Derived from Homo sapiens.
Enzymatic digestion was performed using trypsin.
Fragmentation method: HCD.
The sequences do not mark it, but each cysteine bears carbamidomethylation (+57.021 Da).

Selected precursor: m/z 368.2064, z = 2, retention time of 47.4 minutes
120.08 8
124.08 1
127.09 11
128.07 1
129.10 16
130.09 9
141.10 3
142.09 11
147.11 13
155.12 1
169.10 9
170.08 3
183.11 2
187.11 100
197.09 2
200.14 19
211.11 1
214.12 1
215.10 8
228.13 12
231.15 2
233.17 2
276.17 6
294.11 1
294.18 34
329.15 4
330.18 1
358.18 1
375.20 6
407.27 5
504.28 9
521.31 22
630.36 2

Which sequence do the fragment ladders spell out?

The precursor appears at m/z 368.2064 with charge 2+; its neutral mass is 734.398 Da.

The y ladder begins at 19.018 (water plus a proton) and is read from the C-terminus:
y1 147.11: +128.09 = K
y2 294.18: +147.07 = F
y3 407.27: +113.09 = L/I
y4 521.31: +114.04 = N
What remains between the final y ion and the whole peptide (MH+)? 214.10 = maybe D + V; order not shown

b series read N-terminus first; origin at a proton (1.007):
b2 215.10: +214.09 = maybe D + V; order not shown
b3 329.15: +114.05 = N
Going from the last b ion to the whole peptide (MH+ minus water): 388.24 = a stretch of undetermined residues

So far the sequence reads [214.09 Da]NLFK, with masses in place of the unread parts. L stands for leucine or isoleucine, which have the same mass.

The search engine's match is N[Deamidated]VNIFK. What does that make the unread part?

N[Deamidated]V accounts for the 214.09 gap (calc. 214.095).
The peptide's calculated mass is 734.396 Da.

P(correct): 95%
Labelled peaks:
ion	m/z
y1	147.11
y2	294.18
y3	407.27
y4	521.31
b2	215.10
b3	329.15
y1-H2O	129.10
y1-NH3	130.09
y2-H2O	276.17
y4-NH3	504.28
b2-H2O	197.09
a2	187.11
int. NI-CO	200.14
int. VN	214.12
int. NI	228.13
int. NIF	375.20
immonium F	120.08